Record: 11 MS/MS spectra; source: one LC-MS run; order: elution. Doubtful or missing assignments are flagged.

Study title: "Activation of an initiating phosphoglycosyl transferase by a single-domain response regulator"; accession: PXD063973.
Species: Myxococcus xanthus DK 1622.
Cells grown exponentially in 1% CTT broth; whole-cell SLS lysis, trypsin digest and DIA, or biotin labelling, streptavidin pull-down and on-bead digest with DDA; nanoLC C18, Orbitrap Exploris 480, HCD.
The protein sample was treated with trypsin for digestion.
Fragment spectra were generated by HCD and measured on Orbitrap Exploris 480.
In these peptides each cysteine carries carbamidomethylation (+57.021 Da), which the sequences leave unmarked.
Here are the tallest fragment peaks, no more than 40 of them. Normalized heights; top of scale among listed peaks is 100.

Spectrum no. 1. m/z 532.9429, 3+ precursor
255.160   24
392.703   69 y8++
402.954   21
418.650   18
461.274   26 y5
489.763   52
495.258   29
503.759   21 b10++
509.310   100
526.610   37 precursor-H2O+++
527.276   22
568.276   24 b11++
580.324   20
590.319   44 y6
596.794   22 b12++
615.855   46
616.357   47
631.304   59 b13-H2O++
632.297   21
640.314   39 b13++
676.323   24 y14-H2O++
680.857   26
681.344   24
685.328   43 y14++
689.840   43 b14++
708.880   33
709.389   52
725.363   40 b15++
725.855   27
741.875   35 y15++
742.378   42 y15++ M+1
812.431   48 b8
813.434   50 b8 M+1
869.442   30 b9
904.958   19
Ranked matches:
1. LLGRGEADGHEGSVAK isolated at M+1 (0.99)
Formula: C66H110N22O24
Matched intensity: 55%
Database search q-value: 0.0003
Protein match: histidine kinase (MXAN_6964, Q1CWZ4)
Location: 586-601
Protein's organism: Myxococcus xanthus
Residues the ladder does not order: G3-D8

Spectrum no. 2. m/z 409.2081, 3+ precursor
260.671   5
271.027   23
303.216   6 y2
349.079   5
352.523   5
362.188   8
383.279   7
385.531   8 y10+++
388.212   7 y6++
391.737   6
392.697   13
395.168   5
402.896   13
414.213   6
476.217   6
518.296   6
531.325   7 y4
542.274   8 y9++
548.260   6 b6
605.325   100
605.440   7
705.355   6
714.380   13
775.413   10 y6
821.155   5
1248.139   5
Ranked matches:
1. AAGHNPM[Oxidation]DIKR (0.85)
Formula: C50H84N18O16S
Matched intensity: 18%
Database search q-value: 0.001
Protein match: Chaperonin GroEL 2 (groEL2, Q1D2S1)
Location: 107-117
Protein's organism: Myxococcus xanthus
Residues the ladder does not order: G3-N5, D8-I9, K10-R11

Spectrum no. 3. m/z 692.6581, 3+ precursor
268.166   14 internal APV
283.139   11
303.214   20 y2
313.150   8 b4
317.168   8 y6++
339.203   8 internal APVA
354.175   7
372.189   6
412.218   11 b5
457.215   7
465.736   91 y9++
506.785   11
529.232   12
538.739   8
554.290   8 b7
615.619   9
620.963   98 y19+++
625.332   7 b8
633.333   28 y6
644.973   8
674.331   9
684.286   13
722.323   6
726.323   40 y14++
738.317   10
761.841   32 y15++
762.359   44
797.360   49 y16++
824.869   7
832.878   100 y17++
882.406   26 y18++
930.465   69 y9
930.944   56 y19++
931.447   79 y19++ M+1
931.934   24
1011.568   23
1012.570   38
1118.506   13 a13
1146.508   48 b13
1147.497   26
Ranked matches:
1. SGAPVAAAPDESAPAEGGSEKR and a sodium ion in place of a proton (+21.982 Da), position not fixed by the fragments (0.40)

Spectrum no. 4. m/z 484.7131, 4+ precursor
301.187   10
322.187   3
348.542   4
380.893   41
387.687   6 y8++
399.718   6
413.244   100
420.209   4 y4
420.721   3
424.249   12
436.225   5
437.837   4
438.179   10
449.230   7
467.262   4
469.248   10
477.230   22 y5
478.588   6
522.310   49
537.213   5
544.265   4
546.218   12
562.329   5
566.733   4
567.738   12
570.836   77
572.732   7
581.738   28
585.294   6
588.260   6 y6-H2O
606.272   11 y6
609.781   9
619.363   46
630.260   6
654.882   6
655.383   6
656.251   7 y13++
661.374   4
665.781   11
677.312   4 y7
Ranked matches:
1. SGAPVAAAPDESAPAEGGSEK plus a potassium ion in place of a proton (+37.956 Da), site not determined (0.40)

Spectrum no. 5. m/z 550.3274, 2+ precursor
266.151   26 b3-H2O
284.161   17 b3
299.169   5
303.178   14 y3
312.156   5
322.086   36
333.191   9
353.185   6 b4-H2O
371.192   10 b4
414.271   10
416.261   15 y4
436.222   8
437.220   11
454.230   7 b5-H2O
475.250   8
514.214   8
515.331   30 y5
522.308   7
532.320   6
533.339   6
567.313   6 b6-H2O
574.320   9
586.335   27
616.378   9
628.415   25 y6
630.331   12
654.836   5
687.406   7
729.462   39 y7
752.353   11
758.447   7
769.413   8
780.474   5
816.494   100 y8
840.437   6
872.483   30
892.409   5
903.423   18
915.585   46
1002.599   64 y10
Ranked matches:
1. PSVSTIVIGAR (0.99)
Formula: C48H86N14O15
Matched intensity: 52%
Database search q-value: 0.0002
Protein match: Oxidoreductase, aldo/keto reductase family (MXAN_7043, Q1CWR7)
Location: 285-295
Protein's organism: Myxococcus xanthus
Residues the ladder does not order: S2-V3, G9-R11

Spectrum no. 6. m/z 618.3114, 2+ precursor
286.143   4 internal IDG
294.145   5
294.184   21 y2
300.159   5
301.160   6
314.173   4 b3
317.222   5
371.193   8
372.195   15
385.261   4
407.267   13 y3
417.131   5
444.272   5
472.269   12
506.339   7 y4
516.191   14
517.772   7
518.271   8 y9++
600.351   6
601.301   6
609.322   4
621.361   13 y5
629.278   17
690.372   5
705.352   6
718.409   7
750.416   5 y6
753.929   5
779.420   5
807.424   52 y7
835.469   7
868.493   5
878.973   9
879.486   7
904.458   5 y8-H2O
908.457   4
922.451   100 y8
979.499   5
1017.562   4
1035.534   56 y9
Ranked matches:
1. AEIDGEDVIFK (0.99)
Formula: C55H86N12O20
Matched intensity: 60%
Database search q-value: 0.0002
Protein match: Dihydrolipoyllysine-residue succinyltransferase component of 2-oxoglutarate dehydrogenase complex (sucB, Q1CZK2)
Location: 247-257
Protein's organism: Myxococcus xanthus
Residues the ladder does not order: A1-E2, F10-K11

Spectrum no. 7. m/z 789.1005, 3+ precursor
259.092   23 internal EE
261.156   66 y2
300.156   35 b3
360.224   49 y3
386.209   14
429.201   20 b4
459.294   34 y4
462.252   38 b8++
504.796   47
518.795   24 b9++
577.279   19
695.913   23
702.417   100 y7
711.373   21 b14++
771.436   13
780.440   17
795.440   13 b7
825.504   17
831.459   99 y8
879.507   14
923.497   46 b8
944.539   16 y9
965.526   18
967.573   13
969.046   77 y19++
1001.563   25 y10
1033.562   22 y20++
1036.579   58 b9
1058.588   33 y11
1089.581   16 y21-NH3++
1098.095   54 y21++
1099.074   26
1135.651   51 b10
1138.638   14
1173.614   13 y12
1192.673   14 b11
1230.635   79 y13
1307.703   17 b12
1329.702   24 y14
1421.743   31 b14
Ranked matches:
1. AVEEPLRQIVGN[Deamidated]GGLEGSVVVNK (0.90)
Formula: C102H173N29O35
Matched intensity: 82%
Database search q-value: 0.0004
Protein match: Chaperonin GroEL 2 (groEL2, Q1D2S1)
Location: 444-466
Protein's organism: Myxococcus xanthus
Residues the ladder does not order: A1-V2, P5-R7, G17-V19, N22-K23

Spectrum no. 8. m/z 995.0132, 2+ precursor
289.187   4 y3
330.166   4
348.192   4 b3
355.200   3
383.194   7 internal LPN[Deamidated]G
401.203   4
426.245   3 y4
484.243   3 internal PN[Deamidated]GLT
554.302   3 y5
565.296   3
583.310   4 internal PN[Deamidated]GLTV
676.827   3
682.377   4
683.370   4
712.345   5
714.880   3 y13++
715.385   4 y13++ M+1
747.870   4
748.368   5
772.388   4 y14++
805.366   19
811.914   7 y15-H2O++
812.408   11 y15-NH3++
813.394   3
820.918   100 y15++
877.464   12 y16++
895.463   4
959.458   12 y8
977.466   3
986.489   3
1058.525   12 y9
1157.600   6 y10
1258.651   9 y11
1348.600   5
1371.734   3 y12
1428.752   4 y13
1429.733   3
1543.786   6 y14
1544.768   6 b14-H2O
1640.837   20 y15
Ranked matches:
1. YALPN[Deamidated]GLTVVFEEQHAAK isolated at M+1 (0.90)
Formula: C91H138N22O28
Matched intensity: 76%
Protein match: Peptidase, M16 (Pitrilysin) family (MXAN_1141, Q1DD72)
Location: 72-89
Protein's organism: Myxococcus xanthus
Residues the ladder does not order: Y1-A2, F11-E13, A16-K18

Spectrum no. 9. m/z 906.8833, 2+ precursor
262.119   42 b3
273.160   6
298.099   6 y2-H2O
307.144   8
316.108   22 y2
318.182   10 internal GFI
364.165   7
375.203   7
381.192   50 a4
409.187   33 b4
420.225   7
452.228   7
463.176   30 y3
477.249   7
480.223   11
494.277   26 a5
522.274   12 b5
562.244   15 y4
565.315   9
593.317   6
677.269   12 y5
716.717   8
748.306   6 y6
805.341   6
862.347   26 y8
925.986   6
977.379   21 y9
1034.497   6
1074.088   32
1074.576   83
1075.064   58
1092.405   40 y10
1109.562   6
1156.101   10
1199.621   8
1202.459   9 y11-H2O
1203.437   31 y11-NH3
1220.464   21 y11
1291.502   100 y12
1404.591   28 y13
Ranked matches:
1. GFGFIAQDDGGADVFCH (0.99)
Formula: C80H109N21O26S
Matched intensity: 65%
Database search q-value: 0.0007
Protein match: Cold-shock protein CspA (cspA, Q1DBV4)
Location: 14-30
Protein's organism: Myxococcus xanthus
Residues the ladder does not order: G1-G3, C16-H17

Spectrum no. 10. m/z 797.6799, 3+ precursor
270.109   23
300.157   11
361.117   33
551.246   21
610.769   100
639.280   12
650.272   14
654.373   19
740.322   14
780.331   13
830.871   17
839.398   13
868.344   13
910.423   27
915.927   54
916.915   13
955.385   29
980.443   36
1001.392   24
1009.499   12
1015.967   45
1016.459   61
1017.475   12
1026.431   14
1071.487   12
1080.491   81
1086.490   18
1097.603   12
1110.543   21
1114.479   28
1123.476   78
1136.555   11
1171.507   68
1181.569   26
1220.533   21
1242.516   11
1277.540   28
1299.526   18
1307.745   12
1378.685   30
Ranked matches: none found

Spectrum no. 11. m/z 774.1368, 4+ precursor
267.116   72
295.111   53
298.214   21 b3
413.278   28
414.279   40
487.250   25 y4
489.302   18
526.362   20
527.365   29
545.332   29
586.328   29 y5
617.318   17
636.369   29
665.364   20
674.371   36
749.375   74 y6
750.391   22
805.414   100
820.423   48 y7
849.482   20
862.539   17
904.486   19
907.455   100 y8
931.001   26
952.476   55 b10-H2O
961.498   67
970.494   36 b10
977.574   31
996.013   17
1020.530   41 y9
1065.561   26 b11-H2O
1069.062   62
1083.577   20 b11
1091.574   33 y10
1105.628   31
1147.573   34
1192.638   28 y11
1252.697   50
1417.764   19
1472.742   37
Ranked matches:
1. LLAVNDADGTIFN[Deamidated]GDGIDVTALSAYVQDPK (0.90)
Formula: C136H213N33O49
Matched intensity: 36%
Protein match: Glu/Leu/Phe/Val dehydrogenase family protein (MXAN_4327, Q1D4C2)
Location: 310-339
Protein's organism: Myxococcus xanthus
Residues the ladder does not order: L1-A3, V4-T10, F12-V19, Q27-K30